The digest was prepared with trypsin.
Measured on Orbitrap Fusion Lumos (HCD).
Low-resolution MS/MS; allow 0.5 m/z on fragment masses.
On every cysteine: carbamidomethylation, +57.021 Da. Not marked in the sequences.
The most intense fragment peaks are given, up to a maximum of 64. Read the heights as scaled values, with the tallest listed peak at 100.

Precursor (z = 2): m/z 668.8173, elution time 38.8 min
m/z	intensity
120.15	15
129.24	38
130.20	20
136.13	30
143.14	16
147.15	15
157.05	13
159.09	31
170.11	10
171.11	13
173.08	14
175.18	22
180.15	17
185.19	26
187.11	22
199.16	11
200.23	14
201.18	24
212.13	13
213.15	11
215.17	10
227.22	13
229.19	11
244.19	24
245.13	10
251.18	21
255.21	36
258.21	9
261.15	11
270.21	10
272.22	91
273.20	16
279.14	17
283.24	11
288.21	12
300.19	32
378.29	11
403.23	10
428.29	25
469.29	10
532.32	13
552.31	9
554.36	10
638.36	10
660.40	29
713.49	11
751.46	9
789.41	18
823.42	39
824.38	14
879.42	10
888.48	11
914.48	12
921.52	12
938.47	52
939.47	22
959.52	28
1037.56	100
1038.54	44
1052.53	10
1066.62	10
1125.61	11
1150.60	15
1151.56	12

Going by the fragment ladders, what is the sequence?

The precursor has m/z 668.8173 and charge 2+, which gives a neutral mass of 1335.620 Da.

y ions, from the C-terminus, starting at water plus a proton (19.018):
y1 175.18: +156.16 = R
y3 403.23: +228.05 = a gap that could be D + L/I, or E + V, or M + P, or N + N
y4 532.32: +129.09 = E
y5 660.40: +128.08 = K/Q
y6 823.42: +163.02 = Y
y7 938.47: +115.05 = D
y8 1037.56: +99.09 = V
y9 1150.60: +113.04 = L/I
Intact peptide (MH+) less the final y ion: 186.03 = W

What the steps support is WLVDY(K/Q)E<gap 228.05>R; they leave the rest open. L = Leu or Ile.

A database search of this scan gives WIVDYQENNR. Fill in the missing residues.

- NN: calculated 228.086, observed 228.05
Peptide mass: 1335.621 Da (calculated).

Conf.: 99%
Peak assignments:
136.13 → immonium Y
175.18 → y1
272.22 → a2
300.19 → b2
403.23 → y3
532.32 → y4
660.40 → y5
823.42 → y6
824.38 → y6 13C
938.47 → y7
939.47 → y7 13C
1037.56 → y8
1038.54 → y8 13C
1150.60 → y9
1151.56 → y9 13C